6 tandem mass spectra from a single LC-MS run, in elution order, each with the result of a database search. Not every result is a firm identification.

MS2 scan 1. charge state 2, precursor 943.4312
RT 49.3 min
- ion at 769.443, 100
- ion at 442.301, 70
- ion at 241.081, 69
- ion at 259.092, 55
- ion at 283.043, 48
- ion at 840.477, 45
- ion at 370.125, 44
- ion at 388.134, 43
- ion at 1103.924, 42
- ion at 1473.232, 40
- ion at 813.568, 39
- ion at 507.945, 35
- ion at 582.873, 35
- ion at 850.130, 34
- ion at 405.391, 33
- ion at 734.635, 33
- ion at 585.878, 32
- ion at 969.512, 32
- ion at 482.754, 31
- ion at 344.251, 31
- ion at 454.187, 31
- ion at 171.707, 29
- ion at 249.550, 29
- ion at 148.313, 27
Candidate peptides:
- EEEEEEAAEAPETPVVK (90%)
Modified residues: none
Elemental formula: C79H124N18O35
Theoretical neutral mass: 1884.8476 Da
Error: +0.1 ppm
Intensity explained: 42%
Backbone bonds with an ion: 5 of 16
Protein match: Nucleolar protein 58 (NOP58, A0A671Z2C6)
Taxon: Sparus aurata
Interpreted peaks: y4+ at 442.301 | y7+ at 769.443 | y8+ at 840.477 | b2+ at 259.092 | b3+ at 388.134 | b2-H2O+ at 241.081 | b3-H2O+ at 370.125

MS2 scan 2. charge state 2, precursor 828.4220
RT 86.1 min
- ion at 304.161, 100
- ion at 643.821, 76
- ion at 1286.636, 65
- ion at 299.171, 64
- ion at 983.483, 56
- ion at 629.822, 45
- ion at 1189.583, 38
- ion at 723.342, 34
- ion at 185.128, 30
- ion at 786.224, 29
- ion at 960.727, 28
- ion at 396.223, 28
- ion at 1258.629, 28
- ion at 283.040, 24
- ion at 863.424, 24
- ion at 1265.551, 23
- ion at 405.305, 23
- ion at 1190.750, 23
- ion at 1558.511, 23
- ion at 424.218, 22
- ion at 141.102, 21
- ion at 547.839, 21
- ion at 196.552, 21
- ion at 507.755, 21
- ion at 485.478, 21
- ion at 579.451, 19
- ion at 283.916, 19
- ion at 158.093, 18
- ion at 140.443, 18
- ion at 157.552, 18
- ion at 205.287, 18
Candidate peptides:
- ALNAPPGTAPISFN(+0.98)ER (90%)
Modified residues: deamidation on N14
Elemental formula: C73H114N20O24
Theoretical neutral mass: 1654.8315 Da
Error: -1.2 ppm
Intensity explained: 47%
Backbone bonds with an ion: 6 of 15
Protein match: Alanine--glyoxylate aminotransferase (AGXT, A0A671UVS9)
Taxon: Sparus aurata
Interpreted peaks: y2+ at 304.161 | y7+ at 863.424 | y11+ at 1189.583 | y12+ at 1286.636 | y12++ at 643.821 | b2+ at 185.128 | b3+ at 299.171 | y1-NH3+ at 158.093 | internal LNAP at 396.223 | internal PPGTA at 424.218

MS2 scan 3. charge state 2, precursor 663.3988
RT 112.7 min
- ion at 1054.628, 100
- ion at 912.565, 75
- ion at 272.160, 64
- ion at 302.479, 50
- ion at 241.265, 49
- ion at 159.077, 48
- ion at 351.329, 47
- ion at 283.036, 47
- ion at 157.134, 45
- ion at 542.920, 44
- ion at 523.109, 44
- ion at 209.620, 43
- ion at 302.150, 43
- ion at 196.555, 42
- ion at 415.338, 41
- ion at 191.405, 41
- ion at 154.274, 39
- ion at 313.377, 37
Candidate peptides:
- SALAANNLLLGLR (65%)
- something unlisted (35%)
Interpreted peaks: y8+ at 912.565 | y10+ at 1054.628 | b2+ at 159.077 | b3+ at 272.160

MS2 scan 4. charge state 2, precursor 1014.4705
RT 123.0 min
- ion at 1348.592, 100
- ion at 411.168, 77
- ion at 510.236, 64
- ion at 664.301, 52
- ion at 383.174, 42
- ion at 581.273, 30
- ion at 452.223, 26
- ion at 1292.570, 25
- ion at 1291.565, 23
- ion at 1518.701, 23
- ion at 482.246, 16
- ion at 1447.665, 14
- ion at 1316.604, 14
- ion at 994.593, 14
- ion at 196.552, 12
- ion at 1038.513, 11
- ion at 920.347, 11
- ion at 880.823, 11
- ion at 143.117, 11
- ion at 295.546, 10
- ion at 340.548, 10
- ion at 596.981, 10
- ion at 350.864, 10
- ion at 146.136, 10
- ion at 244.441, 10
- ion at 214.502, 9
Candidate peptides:
- C(+39.99)PAVVAVGPC(+57.02)EQLPDYNR (35%)
- something unlisted (65%)
Interpreted peaks: y3+ at 452.223 | y5+ at 664.301 | y10+ at 1291.565 | y11+ at 1348.592 | y12+ at 1447.665 | y13+ at 1518.701 | b4+ at 411.168 | b5+ at 510.236 | b6+ at 581.273 | a4+ at 383.174 | y10+ isotope at 1292.570

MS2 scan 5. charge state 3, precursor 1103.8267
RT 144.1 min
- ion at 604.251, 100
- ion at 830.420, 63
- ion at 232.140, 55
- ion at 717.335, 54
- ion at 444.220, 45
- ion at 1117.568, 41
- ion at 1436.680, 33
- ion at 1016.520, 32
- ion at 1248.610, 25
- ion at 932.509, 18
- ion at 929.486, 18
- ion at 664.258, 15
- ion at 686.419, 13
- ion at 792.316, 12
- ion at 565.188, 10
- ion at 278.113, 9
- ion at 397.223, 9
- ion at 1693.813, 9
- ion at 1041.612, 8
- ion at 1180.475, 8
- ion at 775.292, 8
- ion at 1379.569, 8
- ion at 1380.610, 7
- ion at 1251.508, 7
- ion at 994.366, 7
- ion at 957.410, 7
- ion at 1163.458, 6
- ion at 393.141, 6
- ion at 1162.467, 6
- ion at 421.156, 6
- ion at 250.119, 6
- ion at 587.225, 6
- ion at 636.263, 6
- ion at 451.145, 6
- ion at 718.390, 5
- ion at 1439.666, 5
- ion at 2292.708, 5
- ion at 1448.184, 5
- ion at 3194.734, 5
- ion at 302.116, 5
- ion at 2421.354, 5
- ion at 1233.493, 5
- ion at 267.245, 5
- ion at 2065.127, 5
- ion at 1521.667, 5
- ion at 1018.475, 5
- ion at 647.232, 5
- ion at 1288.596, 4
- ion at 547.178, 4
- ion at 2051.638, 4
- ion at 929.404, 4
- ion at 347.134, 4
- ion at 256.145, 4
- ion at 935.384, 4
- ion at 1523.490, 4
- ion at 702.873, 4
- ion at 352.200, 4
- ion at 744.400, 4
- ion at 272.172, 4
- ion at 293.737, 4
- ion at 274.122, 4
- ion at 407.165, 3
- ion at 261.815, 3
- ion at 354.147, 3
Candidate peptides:
- NYDGDVQSDSVAQGYGSLGM(+15.99)MTSVLIC(+57.02)PDGR with an M+1 precursor (98%)
Modified residues: oxidation on M20 and carbamidomethylation on C27
Elemental formula: C136H214N38O52S3
Theoretical neutral mass: 3307.4431 Da
Intensity explained: 72%
Backbone bonds with an ion: 18 of 30
Protein match: Isocitrate dehydrogenase [NADP] (IDH1, A0A671YFF8)
Taxon: Sparus aurata
Interpreted peaks: y2+ at 232.140 | y4+ at 444.220 | y5+ at 604.251 | y6+ at 717.335 | y7+ at 830.420 | y8+ at 929.486 | y9+ at 1016.520 | y10+ at 1117.568 | y11+ at 1248.610 | b2+ at 278.113 | b3+ at 393.141 | b5+ at 565.188 | b6+ at 664.258 | b7+ at 792.316 | b9+ at 994.366 | b11+ at 1180.475 | b12+ at 1251.508 | b13+ at 1379.569 | y5-NH3+ at 587.225 | b5-H2O+ at 547.178 | b6-NH3+ at 647.232 | b7-NH3+ at 775.292 | b11-H2O+ at 1162.467 | b11-NH3+ at 1163.458 | b12-H2O+ at 1233.493 | a2+ at 250.119 | a6+ at 636.263 | internal IC(+57.02) at 274.122 | internal YDGD at 451.145

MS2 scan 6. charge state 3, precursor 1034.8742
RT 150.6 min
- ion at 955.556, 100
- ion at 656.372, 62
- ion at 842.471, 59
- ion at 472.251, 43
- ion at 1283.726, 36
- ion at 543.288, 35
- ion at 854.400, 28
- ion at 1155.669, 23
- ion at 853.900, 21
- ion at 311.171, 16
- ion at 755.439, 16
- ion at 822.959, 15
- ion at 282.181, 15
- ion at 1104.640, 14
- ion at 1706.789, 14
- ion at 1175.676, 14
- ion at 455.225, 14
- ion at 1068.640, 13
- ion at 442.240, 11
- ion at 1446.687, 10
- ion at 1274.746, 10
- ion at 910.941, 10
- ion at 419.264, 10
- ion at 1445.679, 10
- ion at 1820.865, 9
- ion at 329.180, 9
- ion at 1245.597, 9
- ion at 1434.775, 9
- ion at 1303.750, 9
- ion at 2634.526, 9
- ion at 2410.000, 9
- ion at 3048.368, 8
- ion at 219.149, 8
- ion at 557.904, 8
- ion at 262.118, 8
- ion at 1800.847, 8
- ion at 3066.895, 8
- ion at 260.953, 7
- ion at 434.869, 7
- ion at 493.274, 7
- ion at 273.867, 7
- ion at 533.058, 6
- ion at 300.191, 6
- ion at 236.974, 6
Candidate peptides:
- VTVFQQNQHYAENFIQSIISVIAPAER (75%)
- something unlisted (25%)
Interpreted peaks: y4+ at 472.251 | y5+ at 543.288 | y6+ at 656.372 | y7+ at 755.439 | y8+ at 842.471 | y9+ at 955.556 | y10+ at 1068.640 | y11+ at 1155.669 | y12+ at 1283.726 | b3+ at 300.191 | b10+ at 1245.597 | b12+ at 1445.679 | b14+ at 1706.789 | b14++ at 853.900 | y4-NH3+ at 455.225 | b3-H2O+ at 282.181 | internal NF at 262.118 | internal IQS-H2O at 311.171 | internal IQS at 329.180 | b14++ isotope at 854.400 | b12+ isotope at 1446.687

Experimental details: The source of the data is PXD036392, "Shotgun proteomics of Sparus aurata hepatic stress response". Taxon: Sparus aurata. Liver proteins extracted in urea/thiourea/CHAPS, cleaned up, SP3 digestion with Trypsin/LysC; 500 ng peptides on nanoLC (50 cm C18 EASY-Spray) coupled to Q Exactive, positive-mode DDA top-10 HCD, label-free. Digestion protease: trypsin. The spectra were recorded on Q Exactive.